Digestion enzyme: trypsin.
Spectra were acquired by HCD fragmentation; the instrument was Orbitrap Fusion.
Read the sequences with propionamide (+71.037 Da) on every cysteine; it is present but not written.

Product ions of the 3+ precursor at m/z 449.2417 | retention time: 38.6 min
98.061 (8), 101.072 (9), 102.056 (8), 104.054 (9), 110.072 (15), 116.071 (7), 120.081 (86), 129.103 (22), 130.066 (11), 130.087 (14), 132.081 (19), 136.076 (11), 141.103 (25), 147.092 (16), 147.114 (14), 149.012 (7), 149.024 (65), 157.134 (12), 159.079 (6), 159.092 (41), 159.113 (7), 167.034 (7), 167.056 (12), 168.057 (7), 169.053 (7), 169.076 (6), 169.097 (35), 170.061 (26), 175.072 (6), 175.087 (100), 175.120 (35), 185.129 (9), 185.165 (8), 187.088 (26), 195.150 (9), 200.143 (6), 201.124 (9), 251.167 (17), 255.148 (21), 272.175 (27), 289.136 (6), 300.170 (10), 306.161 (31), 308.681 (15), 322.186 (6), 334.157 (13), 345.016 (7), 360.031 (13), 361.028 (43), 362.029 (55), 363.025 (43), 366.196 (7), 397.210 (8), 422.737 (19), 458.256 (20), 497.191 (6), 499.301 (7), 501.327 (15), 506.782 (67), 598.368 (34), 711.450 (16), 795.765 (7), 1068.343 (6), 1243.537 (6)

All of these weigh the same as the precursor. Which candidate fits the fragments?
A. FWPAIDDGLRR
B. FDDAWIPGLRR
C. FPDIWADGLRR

Answer: A
Matches (b and y ions) = 9 for A, 5 for B and 4 for C.

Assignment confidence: 99%
What each peak is: immonium F (120.081) | immonium W (159.092) | y1 (175.120) | y4++ (251.167) | y5-NH3++ (300.170) | a2 (306.161) | y5++ (308.681) | b2 (334.157) | y6++ (366.196) | internal-PAID (397.210) | y7++ (422.737) | y8++ (458.256) | y4 (501.327) | y9++ (506.782)